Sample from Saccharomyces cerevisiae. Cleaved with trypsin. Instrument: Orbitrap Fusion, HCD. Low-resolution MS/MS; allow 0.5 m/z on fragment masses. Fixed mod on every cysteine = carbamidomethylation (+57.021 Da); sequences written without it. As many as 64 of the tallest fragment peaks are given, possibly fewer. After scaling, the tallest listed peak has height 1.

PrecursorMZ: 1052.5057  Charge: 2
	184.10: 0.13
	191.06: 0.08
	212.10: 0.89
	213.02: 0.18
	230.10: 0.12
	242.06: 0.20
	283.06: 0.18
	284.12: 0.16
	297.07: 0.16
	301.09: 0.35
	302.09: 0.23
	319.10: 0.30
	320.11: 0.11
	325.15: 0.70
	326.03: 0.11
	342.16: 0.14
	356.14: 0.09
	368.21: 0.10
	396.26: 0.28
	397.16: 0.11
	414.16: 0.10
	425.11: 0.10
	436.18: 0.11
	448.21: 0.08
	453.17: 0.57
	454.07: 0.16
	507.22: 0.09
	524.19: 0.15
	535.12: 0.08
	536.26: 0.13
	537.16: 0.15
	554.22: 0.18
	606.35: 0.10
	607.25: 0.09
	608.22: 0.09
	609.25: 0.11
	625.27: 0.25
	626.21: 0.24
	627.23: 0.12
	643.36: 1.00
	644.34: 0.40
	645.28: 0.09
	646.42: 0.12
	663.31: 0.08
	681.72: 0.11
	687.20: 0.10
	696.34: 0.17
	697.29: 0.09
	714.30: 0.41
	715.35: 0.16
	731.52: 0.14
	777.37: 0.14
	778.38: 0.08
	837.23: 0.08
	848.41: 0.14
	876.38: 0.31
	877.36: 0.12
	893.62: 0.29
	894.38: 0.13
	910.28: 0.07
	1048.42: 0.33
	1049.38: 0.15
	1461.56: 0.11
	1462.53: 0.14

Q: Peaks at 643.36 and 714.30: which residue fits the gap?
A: The spacing comes out at 70.94. That corresponds to alanine (A), residue mass 71.04.

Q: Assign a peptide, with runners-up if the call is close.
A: RYGASAGNVGDEGGVAPNIQTA, 0.99

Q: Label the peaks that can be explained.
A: 191.06 -> y2+, 301.09 -> y3-H2O+, 319.10 -> y3+, 320.11 -> b2+, 414.16 -> y4-H2O+, 448.21 -> b4+, 507.22 -> a5+, 535.12 -> b5+, 606.35 -> b6+, 625.27 -> y6-H2O+, 643.36 -> y6+, 644.34 -> y6+ isotope, 646.42 -> b14++ or b7-NH3+, 663.31 -> b7+, 696.34 -> y7-H2O+, 714.30 -> y7+, 715.35 -> y7+ isotope, 731.52 -> b16++, 777.37 -> b8+, 778.38 -> b8+ isotope, 848.41 -> a9+, 876.38 -> b9+, 877.36 -> b9+ isotope, 893.62 -> b19++, 910.28 -> y10-NH3+, 1048.42 -> b11+, 1049.38 -> b11+ isotope, 1461.56 -> b16+

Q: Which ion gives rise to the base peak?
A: That's y6+ at m/z 643.36, in other words the last 6 residues (PNIQTA), charge 1+.